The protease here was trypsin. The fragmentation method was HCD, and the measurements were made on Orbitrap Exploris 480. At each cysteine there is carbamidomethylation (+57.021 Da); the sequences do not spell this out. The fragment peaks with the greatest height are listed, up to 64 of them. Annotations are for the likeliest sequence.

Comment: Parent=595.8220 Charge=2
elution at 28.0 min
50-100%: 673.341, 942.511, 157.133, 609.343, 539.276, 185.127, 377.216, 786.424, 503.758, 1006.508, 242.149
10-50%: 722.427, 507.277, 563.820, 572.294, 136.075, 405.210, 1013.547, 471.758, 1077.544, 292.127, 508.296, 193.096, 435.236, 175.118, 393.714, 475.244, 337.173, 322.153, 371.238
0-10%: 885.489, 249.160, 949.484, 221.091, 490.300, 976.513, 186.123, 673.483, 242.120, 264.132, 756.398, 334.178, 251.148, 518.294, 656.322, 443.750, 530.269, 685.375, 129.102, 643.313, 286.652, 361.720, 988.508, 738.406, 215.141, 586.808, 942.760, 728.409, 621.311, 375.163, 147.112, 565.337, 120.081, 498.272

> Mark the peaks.
immonium Y at 136.075; a2 at 157.133; y1 at 175.118; b2 at 185.127; int GY-CO at 193.096; int GY at 221.091; b3 at 242.149; int HL at 251.148; int AGY at 292.127; y2 at 322.153; y5 2+ at 337.173; y3-CH4SO at 371.238; a4 at 377.216; y6 2+ at 393.714; b4 at 405.210; y3 at 435.236; y8-CH4SO 2+ at 471.758; y7 2+ at 475.244; a5 at 490.300; y8 2+ at 503.758; y9-CH4SO 2+ at 507.277; y4-CH4SO at 508.296; b5 at 518.294; y9-H2O 2+ at 530.269; y9 2+ at 539.276; precursor-CH4SO 2+ at 563.820; y4 at 572.294; precursor-H2O 2+ at 586.808; y5-CH4SO at 609.343; y5 at 673.341; y6-CH4SO at 722.427; a7 at 728.409; b7 at 756.398; y6 at 786.424; y7-CH4SO at 885.489; y8-CH4SO at 942.511; y7 at 949.484; y8 at 1006.508; y9-CH4SO at 1013.547; y9 at 1077.544

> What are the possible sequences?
{"IAGYITHLM[Oxidation]R": "confident"}